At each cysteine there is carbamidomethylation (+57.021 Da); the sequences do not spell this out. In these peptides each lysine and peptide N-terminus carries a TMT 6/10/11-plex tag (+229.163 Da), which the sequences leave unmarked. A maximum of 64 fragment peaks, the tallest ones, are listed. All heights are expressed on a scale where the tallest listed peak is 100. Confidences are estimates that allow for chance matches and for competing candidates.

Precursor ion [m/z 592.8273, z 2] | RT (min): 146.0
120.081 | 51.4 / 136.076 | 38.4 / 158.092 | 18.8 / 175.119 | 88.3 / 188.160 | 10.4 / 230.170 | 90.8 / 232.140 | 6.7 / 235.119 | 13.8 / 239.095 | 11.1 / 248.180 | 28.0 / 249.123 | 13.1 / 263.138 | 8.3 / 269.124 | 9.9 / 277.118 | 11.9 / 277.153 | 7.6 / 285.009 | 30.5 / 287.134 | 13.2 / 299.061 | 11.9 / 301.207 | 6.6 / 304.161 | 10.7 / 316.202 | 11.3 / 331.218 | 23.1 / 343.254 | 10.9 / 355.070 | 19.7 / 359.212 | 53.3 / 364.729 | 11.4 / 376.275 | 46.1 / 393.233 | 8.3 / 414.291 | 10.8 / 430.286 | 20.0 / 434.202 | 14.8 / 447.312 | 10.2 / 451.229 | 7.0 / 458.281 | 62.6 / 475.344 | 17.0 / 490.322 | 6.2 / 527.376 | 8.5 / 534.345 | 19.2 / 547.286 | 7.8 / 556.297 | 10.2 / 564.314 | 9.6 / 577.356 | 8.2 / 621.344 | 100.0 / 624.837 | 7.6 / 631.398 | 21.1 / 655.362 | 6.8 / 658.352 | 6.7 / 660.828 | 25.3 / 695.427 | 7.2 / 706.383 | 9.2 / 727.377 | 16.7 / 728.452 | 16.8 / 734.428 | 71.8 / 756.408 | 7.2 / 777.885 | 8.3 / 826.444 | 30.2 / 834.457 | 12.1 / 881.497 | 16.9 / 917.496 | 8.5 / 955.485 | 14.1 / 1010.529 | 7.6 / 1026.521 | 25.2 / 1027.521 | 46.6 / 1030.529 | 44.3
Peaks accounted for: y_1 +R = 175.119; y_2 +E = 304.161; y_3 +F = 451.229; y_4 +L = 564.314; y_5 +Y = 727.377; y_6 +V = 826.444; b_1 +E = 359.212; b_2 +V = 458.281; b_3 +Y = 621.344; b_4 +L = 734.428; b_5 +F = 881.497; b_6 +E = 1010.529; y_1-NH3 = 158.092; y_2-NH3 = 287.134; y_3-NH3 = 434.202; y_4-NH3 = 547.286; a_1 = 331.218; a_2 = 430.286; int(FE-CO) = 249.123; int(VY) = 263.138; int(FE) = 277.118; int(YL) = 277.153; imm F = 120.081; imm Y = 136.076; cleaved tag = 230.170
Shortlist:
- EVYLFER (confidence 99%)
Monoisotopic mass: 1183.6440 Da
Bond coverage: 6 of 6
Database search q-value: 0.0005

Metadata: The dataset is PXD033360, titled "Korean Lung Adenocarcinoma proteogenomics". Sample origin: Homo sapiens. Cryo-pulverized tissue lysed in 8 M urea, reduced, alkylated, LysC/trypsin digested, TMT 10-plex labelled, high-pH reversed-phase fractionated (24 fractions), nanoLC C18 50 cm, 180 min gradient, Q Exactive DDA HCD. Conditions of this sample: material: lung tissue; clinical group: never-smoker lung adenocarcinoma without EGFR or ALK alteration; extract: tryptic peptides, high-pH reversed-phase fraction, global proteome; fraction: 12. The digesting enzyme was trypsin. Acquisition details: instrument Q Exactive, fragmentation HCD.